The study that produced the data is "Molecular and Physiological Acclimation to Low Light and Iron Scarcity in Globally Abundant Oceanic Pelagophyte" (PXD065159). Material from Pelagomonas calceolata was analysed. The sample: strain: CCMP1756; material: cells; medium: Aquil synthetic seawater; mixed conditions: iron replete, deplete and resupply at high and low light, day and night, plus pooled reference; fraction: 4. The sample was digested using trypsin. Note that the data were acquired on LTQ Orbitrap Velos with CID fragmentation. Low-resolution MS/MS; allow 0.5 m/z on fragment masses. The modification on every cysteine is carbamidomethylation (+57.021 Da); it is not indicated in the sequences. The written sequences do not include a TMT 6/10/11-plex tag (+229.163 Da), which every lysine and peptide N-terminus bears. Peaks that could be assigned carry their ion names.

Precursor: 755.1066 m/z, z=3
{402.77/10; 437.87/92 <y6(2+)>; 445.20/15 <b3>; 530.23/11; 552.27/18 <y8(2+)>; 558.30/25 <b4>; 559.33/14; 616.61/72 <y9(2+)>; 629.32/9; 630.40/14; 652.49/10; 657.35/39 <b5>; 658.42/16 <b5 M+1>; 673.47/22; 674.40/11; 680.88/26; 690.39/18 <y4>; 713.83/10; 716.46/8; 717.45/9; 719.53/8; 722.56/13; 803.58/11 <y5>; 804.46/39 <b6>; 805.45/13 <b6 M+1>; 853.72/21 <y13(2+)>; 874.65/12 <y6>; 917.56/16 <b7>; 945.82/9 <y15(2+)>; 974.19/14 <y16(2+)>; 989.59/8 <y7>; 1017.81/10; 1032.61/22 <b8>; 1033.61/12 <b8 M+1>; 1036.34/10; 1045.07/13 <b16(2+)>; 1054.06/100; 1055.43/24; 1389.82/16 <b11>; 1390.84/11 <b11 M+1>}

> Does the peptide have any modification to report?
No, nothing to report.

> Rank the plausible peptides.
1. SGAIVFIDELDAIGTKR | 0.99

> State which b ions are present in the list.
b3, b4, b5, b6, b7, b8, b11 and b16.

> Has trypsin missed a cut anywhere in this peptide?
Yes, 1; the enzyme did not cut after K16.

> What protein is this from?
AAA+ ATPase domain-containing protein (PCAL00307_LOCUS3730, A0A6U1KQ63), residues 261 to 277 (shared; other genes: 4).